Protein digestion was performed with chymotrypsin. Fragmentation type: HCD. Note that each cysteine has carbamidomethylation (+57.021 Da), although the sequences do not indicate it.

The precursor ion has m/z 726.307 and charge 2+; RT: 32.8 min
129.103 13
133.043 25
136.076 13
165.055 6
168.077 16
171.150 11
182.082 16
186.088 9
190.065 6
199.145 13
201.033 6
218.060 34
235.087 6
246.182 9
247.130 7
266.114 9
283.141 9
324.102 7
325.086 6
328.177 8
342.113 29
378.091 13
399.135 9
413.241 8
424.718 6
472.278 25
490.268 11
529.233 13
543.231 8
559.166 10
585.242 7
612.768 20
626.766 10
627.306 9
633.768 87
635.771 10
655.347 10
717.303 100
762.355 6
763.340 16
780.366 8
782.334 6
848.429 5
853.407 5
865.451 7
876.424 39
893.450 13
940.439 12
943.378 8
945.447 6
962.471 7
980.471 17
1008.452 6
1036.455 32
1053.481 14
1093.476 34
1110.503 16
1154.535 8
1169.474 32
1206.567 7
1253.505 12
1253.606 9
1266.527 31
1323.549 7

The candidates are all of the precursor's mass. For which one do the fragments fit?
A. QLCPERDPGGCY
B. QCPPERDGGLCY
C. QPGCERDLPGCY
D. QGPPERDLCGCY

The answer is D. The counts of b and y ions that match are 7 for A, 5 for B, 10 for C and 17 for D.

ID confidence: firm
Marked peaks:
133.043 → immonium C(cam)
136.076 → immonium Y
168.077 → b2-18
182.082 → y1
186.088 → b2
190.065 → internal CG-28
218.060 → internal CG
266.114 → b3-17
283.141 → b3
324.102 → y2-18
342.113 → y2
378.091 → internal CGC
399.135 → y3
559.166 → y4
585.242 → y9^2+
626.766 → b11-18^2+
633.768 → y10^2+
635.771 → b11^2+
717.303 → p-18^2+
762.355 → b7-18
763.340 → b7-17
780.366 → b7
865.451 → a8
876.424 → b8-17
893.450 → b8
943.378 → y7
1036.455 → b9-17
1053.481 → b9
1093.476 → b10-17
1110.503 → b10
1169.474 → y9
1253.505 → b11-17
1266.527 → y10
1323.549 → y11